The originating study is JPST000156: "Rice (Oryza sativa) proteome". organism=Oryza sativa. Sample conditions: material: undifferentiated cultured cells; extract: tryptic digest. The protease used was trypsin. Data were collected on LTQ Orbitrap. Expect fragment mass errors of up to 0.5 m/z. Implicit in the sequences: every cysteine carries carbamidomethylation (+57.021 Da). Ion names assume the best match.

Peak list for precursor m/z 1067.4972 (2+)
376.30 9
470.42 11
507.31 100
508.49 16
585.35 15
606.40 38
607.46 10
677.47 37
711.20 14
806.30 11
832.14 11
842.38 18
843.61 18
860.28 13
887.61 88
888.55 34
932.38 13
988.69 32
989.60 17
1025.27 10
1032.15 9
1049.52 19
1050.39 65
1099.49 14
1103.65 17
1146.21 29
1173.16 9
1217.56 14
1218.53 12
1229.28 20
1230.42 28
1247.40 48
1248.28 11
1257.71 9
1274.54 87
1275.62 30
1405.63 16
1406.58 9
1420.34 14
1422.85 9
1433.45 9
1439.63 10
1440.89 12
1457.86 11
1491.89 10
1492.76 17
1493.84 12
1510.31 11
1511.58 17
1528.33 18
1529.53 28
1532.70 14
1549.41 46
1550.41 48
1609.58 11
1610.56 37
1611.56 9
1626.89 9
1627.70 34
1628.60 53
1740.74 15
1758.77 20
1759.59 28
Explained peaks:
376.30,y3 +SNR
507.31,y4 +M
606.40,y5 +V
677.47,y6 +A
887.61,y8 +PL
988.69,y9 +T
1103.65,y10 +D
1217.56,y11 +N
1274.54,y12 +G
1405.63,y13 +M
1492.76,y14 +S
1549.41,y15 +G
585.35,b6
860.28,b9 +GSM
1247.40,b13
1627.70,b17
1758.77,b18 +M
1532.70,y15-17
711.20,b8-18
842.38,b9-18
1230.42,b13-17
1439.63,b15-18
1511.58,b16-17
1609.58,b17-18
1740.74,b18-18
832.14,y16(2+) or a9
508.49,y4+i
607.46,y5+i
888.55,y8+i
989.60,y9+i
1218.53,y11+i
1248.28,b13+i
1275.62,y12+i
1406.58,y13+i
1493.84,y14+i
1550.41,y15+i
Sequence: DGVEALGSMGNDTPLAVMSNR (0.99)
Error: -1.5 ppm; Matched intensity: 66%; Bonds covered: 12 of 20; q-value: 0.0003; Precursor neutral mass: 2132.980 Da